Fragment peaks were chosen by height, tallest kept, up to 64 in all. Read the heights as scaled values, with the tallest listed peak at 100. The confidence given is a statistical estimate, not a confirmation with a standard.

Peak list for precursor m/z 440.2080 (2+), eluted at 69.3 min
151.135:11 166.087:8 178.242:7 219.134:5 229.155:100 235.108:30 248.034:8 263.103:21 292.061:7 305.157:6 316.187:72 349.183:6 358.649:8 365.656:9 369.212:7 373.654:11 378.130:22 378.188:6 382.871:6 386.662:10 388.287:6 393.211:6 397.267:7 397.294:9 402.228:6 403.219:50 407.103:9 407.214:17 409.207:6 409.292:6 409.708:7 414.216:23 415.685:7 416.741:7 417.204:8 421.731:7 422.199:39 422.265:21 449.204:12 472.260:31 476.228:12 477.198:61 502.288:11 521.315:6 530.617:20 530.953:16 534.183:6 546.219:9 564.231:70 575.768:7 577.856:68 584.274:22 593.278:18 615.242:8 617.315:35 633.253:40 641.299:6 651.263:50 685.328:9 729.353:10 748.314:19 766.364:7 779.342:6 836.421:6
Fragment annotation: 229.155 -> y2, 235.108 -> a2, 263.103 -> b2, 316.187 -> y3, 378.130 -> b3, 403.219 -> y4, 449.204 -> a4, 477.198 -> b4, 502.288 -> y5, 546.219 -> b5-H2O, 564.231 -> b5, 617.315 -> y6, 633.253 -> b6-H2O, 651.263 -> b6, 748.314 -> b7
Peptide candidates:
- DFDVSSPL, high
Calculated monoisotopic mass: 878.4022 Da
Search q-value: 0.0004
From protein: DNA replication licensing factor MCM4 (MCM4, P33991)
Measured neutral mass: 878.401 Da
Order not fixed by the main ion series: D1-F2

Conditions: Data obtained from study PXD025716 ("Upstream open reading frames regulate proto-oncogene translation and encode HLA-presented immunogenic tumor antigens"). Species sampled: Homo sapiens. Experimental condition: material: CD34-enriched hematopoietic progenitor cells from mobilized blood; clinical group: benign (no hematological malignancy); extract: HLA class I peptides (W6/32 immunoaffinity); method: nano-LC-MS/MS, Orbitrap Fusion Lumos, CID, positive. Protease digestion: not performed. Fragmentation | CID.